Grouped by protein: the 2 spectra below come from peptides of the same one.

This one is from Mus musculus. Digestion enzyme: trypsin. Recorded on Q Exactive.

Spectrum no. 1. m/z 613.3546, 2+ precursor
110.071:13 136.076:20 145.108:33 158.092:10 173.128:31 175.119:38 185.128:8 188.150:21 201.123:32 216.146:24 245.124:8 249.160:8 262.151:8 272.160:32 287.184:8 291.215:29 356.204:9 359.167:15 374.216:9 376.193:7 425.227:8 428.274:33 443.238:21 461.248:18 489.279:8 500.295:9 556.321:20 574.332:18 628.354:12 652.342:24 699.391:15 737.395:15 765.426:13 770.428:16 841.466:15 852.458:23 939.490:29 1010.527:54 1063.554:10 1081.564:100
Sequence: SLALAAAAEHK[iTRAQ4plex]
Conf.: 0.99
Fragment annotation:
110.071,imm. H
145.108,whole tag
173.128,a2
201.123,b2
272.160,b3
291.215,y1
428.274,y2
628.354,y4
699.391,y5
770.428,y6
841.466,y7

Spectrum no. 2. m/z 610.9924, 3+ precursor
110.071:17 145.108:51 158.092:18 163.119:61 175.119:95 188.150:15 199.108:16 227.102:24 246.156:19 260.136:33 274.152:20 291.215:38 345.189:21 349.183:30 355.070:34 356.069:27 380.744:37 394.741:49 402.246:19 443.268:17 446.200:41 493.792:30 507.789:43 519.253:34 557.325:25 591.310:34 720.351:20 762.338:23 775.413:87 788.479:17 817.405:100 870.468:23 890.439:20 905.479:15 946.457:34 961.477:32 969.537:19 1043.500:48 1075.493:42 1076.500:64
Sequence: [iTRAQ4plex]-IEK[iTRAQ4plex]EPEPELESSR
Conf.: 0.99
Fragment annotation:
145.108,whole tag
158.092,y1-NH3
175.119,y1
349.183,y3
394.741,b4++
443.268,b5++
507.789,b6++
591.310,y5
720.351,y6
788.479,b4
817.405,y7
1043.500,y9

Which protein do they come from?
Sperm equatorial segment protein 1 (Spesp1, Q9D5A0).

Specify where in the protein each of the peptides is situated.
IEKEPEPELESSR (140-152), SLALAAAAEHK (297-307).

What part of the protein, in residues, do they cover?
Coverage = 24/399 residues = 6%.